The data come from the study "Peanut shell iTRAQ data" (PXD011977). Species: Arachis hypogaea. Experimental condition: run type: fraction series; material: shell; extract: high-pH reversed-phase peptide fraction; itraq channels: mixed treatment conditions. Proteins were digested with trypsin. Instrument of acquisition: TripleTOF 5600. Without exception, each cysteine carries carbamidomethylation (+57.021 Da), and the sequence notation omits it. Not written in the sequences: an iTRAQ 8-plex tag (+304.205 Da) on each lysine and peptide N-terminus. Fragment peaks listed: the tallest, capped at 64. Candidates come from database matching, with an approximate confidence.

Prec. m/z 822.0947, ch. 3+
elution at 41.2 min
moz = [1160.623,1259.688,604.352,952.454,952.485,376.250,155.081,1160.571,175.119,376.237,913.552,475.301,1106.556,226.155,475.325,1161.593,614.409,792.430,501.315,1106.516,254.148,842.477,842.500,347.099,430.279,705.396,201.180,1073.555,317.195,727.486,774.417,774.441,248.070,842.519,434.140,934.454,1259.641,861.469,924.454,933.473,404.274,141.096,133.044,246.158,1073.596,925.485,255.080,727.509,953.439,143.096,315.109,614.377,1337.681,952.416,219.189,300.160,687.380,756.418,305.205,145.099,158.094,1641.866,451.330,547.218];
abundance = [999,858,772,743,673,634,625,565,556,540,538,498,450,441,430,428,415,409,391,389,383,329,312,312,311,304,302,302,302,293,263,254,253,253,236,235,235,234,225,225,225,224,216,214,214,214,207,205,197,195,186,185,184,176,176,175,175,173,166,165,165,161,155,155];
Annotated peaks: y1 at 175.12, y2 at 246.16, y3 at 317.20, y4 at 430.28, y5 at 501.32, y6 at 614.41, y7 at 727.49, y8 at 842.50, y9 at 913.55, y10 at 1073.60, y11 at 1160.62, y12 at 1259.69, b1 at 376.25, b2 at 475.33, b3 at 604.35, b4 at 705.40, b5 at 792.43, b6 at 952.49, b8 at 1106.56, y1-NH3 at 158.09, b5-H2O at 774.44, b6-H2O at 934.45, int PG at 155.08, int SC at 248.07, int ADI at 300.16, int SCAD at 434.14, Imm-C(cam) at 133.04
Peptide candidates:
1. AVETSCPGVVSCADILALAAR: 99%
Mods: only the fixed ones; Formula: C97[13C]7H178N29[15N]O34S2; Theoretical neutral mass: 2463.2768 Da; Precursor mass error: -5.9 ppm; Matched intensity: 52%; Bond coverage: 19 of 20; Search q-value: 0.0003; Source protein: Peroxidase (Ahy_Scaffold1g107154, A0A444WUN0); Residues: 106-126; Neutral mass: 2463.262 Da; Order not fixed by the main ion series: P7-G8